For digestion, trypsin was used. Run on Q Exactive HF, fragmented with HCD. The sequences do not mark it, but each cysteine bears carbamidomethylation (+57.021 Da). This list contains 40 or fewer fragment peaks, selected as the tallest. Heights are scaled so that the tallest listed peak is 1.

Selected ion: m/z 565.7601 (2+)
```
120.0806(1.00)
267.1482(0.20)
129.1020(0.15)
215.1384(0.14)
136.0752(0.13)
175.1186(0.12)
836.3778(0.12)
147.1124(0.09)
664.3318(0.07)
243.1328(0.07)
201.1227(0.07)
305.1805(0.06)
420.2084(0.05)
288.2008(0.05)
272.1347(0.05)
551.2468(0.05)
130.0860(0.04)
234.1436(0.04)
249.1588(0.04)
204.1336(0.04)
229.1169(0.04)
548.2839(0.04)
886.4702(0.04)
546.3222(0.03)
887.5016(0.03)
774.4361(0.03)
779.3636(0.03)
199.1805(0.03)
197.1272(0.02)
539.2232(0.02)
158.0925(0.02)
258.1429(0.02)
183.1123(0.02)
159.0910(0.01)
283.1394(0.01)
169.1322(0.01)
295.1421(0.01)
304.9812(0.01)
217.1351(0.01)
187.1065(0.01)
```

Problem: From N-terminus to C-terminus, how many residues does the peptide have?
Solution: The peptide is 10 residues long.

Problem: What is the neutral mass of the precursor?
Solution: 1129.506 Da, the result of (m/z minus 1.00728) times 2.

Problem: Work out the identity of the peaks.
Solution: imm. F 120.0806, y1-H2O 129.1020, y1-NH3 130.0860, y1 147.1124, N(+0.98)L-CO internal 201.1227, N(+0.98)L internal 229.1169, y2 234.1436, a2 267.1482, b2 295.1421, y3 305.1805, y4 420.2084, y5 551.2468, y6 664.3318, y7 779.3636, y8 836.3778

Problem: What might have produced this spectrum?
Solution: FFGN(+0.98)LMDASK
Estimated confidence: firm, 99%

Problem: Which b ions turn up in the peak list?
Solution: b2.

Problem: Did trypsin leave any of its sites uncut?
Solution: No missed cleavages.

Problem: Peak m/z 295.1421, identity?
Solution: The ion b2 gives the peak at m/z 295.1421; it corresponds to the first 2 residues (FF), charge 1+.